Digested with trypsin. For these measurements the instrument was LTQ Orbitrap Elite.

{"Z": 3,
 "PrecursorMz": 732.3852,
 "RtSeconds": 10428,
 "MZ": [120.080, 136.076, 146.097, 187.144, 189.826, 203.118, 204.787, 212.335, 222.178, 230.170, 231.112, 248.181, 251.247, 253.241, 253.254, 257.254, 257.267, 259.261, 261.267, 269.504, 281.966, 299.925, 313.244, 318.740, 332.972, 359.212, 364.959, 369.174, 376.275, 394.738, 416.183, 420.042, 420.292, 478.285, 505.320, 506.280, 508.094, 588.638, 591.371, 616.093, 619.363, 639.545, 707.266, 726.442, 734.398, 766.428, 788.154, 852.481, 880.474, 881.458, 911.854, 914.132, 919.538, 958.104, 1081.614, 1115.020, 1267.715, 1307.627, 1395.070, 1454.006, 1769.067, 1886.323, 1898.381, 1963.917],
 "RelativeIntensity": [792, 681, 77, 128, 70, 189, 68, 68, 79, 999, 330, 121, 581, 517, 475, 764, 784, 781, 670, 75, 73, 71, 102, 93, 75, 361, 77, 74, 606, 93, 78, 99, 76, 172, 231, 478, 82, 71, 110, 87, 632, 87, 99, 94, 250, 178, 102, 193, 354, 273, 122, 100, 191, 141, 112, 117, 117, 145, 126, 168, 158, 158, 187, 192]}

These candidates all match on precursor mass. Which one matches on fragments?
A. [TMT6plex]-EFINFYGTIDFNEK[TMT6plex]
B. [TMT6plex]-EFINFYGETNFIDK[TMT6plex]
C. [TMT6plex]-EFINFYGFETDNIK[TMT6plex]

A, [TMT6plex]-EFINFYGTIDFNEK[TMT6plex]. Matched b and y ion counts: 8 for A, 5 for B and 5 for C.

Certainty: confident
Peak annotations: 230.170 tag ion, 120.080 Imm-F, 136.076 Imm-Y, 619.363 b3, 376.275 y1, 506.280 b2, 359.212 b1, 880.474 b5, 881.458 y5, 505.320 y2, 852.481 a5, 766.428 y4, 478.285 a2, 591.371 a3